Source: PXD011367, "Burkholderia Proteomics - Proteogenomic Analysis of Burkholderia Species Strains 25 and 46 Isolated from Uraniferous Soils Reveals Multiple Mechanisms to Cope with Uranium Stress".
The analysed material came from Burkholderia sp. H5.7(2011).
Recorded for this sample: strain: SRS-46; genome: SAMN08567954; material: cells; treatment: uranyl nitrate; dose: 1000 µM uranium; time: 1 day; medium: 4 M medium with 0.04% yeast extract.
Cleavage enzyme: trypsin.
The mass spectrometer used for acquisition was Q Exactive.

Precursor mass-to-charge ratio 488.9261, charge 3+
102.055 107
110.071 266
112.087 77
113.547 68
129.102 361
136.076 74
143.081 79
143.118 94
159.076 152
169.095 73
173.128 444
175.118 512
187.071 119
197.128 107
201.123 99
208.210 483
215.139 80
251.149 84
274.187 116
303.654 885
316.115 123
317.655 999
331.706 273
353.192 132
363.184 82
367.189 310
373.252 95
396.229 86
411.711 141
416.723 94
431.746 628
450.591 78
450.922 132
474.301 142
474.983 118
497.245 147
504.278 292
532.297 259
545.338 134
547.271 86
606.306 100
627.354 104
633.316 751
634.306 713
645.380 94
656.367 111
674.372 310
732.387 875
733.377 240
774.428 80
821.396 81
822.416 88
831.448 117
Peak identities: 175.118: y1 +R; 504.278: y4 +VTE; 633.316: y5 +E; 732.387: y6 +V; 831.448: y7 +V; 497.245: b5; 634.306: b6 +H; 317.655: b6²⁺; 733.377: b7 +V; 367.189: b7²⁺; 416.723: b8²⁺ +V; 606.306: a6; 159.076: internal EG-CO; 173.128: internal VT-CO; 187.071: internal EG; 201.123: internal VT; 102.055: imm E; 110.071: imm H; 112.087: imm R-NH3
Peptide matches:
  GRPEGHVVEVTER, 99%
Theoretical neutral mass: 1463.7481 Da
Matched intensity: 52%
Bonds covered: 6 of 12
Observed mass: 1463.756 Da